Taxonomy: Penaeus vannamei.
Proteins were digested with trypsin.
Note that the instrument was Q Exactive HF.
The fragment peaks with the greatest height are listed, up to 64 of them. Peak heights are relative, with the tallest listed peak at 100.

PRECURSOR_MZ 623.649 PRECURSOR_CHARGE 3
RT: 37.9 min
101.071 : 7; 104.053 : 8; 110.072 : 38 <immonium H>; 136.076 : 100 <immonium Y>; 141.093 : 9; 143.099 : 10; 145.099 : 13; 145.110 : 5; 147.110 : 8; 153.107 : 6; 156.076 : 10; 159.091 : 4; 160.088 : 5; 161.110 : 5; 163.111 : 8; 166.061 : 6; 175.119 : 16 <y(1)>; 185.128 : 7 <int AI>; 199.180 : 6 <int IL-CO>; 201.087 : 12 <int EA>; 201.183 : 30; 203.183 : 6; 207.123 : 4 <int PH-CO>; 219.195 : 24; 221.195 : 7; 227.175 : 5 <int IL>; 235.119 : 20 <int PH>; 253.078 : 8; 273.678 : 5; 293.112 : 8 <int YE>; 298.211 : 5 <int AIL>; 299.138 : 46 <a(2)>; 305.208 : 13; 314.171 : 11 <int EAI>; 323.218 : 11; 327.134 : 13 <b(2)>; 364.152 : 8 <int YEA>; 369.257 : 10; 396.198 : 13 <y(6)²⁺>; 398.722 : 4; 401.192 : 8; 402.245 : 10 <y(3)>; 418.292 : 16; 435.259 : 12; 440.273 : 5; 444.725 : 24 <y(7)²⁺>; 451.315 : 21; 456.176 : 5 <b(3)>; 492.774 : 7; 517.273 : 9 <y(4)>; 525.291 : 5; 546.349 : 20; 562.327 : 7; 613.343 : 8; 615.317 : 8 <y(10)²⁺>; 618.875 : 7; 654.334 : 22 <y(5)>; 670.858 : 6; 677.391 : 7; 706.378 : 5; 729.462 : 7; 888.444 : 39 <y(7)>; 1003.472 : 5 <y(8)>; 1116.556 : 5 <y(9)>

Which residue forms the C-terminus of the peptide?
Residue: arginine (R).

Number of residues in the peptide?
A total of 15 residues.

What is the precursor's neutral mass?
1867.925 Da, the result of (m/z minus 1.00728) times 3.

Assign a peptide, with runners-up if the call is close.
YYEAILLDPHHDNIR [confident]

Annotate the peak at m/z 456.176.
Identity of m/z 456.176: b(3) - the first 3 residues (YYE), charge 1+.

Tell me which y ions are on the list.
y1, y3, y4, y5, y6, y7, y8, y9 and y10.